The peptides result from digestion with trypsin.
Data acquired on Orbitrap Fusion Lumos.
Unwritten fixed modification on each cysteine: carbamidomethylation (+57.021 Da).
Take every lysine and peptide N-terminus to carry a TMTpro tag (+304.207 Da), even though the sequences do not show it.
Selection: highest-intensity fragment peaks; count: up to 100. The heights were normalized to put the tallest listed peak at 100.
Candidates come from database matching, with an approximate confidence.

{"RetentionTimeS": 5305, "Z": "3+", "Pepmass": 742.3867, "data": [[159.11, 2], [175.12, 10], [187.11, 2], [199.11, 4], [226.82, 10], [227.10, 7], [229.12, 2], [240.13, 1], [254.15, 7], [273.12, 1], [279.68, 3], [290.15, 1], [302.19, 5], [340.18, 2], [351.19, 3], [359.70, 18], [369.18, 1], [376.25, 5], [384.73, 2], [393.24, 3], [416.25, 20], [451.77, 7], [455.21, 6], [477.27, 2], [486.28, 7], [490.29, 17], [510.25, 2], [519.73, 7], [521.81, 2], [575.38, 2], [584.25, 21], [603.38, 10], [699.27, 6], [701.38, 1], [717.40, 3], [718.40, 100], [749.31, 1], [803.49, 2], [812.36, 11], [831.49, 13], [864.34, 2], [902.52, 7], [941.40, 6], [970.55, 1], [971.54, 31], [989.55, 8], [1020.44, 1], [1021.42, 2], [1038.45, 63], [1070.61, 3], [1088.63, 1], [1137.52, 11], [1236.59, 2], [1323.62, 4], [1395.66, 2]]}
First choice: ANLDLASVVPELDMYDR [very high]
Modified residues: only the fixed ones; Chemical formula: C91[13C]7H158N22[15N]2O32S; Mass error: +0.6 ppm; Cleavages seen: 15 of 16; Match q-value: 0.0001; Observed mass: 2224.138 Da; Order not shown by the fragments: M14-Y15
Labelled peaks:
| m/z | ion |
|---|---|
| 175.12 | y1 |
| 290.15 | y2 |
| 584.25 | y4 |
| 699.27 | y5 |
| 812.36 | y6 |
| 941.40 | y7 |
| 1038.45 | y8 |
| 519.73 | y8++ |
| 1137.52 | y9 |
| 1236.59 | y10 |
| 1323.62 | y11 |
| 376.25 | b1 |
| 490.29 | b2 |
| 603.38 | b3 |
| 718.40 | b4 |
| 831.49 | b5 |
| 902.52 | b6 |
| 989.55 | b7 |
| 1088.63 | b8 |
| 273.12 | y2-NH3 |
| 1020.44 | y8-H2O |
| 1021.42 | y8-NH3 |
| 701.38 | b4-NH3 |
| 971.54 | b7-H2O |
| 1070.61 | b8-H2O |
| 575.38 | a3 |
| 803.49 | a5 |
| 159.11 | internal SV-CO |
| 187.11 | internal SV |
| 199.11 | internal PE-CO |
| 227.10 | internal PE |
| 229.12 | internal LD |
| 340.18 | internal PEL |
| 455.21 | internal PELD |
| 749.31 | internal PELDMY |